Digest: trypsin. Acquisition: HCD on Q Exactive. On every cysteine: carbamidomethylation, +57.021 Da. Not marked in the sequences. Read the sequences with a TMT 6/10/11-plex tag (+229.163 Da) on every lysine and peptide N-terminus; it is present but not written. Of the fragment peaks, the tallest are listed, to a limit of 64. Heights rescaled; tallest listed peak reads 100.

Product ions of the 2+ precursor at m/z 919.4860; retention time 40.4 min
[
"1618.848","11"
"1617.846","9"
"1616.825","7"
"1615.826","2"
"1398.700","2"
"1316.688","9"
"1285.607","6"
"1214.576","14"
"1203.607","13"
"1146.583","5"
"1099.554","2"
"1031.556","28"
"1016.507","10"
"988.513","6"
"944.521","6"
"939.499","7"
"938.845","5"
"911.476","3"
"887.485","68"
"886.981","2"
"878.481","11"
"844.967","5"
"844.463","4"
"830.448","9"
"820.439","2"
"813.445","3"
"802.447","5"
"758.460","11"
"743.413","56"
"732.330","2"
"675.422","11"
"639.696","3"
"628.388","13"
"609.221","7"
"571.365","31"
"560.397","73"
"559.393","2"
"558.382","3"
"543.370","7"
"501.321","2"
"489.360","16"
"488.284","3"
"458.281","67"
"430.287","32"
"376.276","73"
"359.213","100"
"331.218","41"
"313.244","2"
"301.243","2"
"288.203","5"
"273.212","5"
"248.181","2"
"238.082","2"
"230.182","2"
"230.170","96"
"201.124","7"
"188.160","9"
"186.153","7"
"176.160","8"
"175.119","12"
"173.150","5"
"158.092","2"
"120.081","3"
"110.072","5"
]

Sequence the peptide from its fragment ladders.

Neutral mass 1836.957 Da (precursor m/z 919.4860, 2+).

y ladder from the C-terminus, baseline water + proton = 19.018:
y1 376.276: +357.258 = K(+229.16)
y2 489.360: +113.084 = L/I
y3 560.397: +71.037 = A
y4 675.422: +115.025 = D
The last y ion falls 1162.54 short of MH+, which corresponds to an unread stretch

Starting from a proton (1.007), the b series reads from the N-terminus:
b1 359.213: +358.206 = E with the terminal +229.16
b2 458.281: +99.068 = V
b3 571.365: +113.084 = L/I
b4 628.388: +57.023 = G
b5 743.413: +115.025 = D
b6 830.448: +87.035 = S
b8 1016.507: +186.059 = a gap consistent with A + D, or E + G

Across the two ladders, b 1016.507 to the complement of y 675.422: 147.04 = M(+15.99)

Partial sequence: EVLGDS<186.059>M[Oxidation]DALK. Mass does not tell L from I, so L stands for either.

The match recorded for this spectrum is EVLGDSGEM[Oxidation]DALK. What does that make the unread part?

- GE: calculated 186.064, observed 186.059
Whole peptide: calculated 1836.954 Da, measured 1836.957.

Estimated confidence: high
Marked peaks:
m/z 376.276: y1
m/z 489.360: y2
m/z 560.397: y3
m/z 675.422: y4
m/z 359.213: b1
m/z 458.281: b2
m/z 571.365: b3
m/z 628.388: b4
m/z 743.413: b5
m/z 830.448: b6
m/z 1016.507: b8
m/z 758.460: y5-64
m/z 944.521: y7-64
m/z 1031.556: y8-64
m/z 1146.583: y9-64
m/z 1203.607: y10-64
m/z 1316.688: y11-64
m/z 1099.554: b9-64
m/z 1214.576: b10-64
m/z 1285.607: b11-64
m/z 1398.700: b12-64
m/z 331.218: a1
m/z 430.287: a2
m/z 543.370: a3
m/z 802.447: a6
m/z 988.513: a8
m/z 887.485: precursor-64^2+
m/z 230.170: whole tag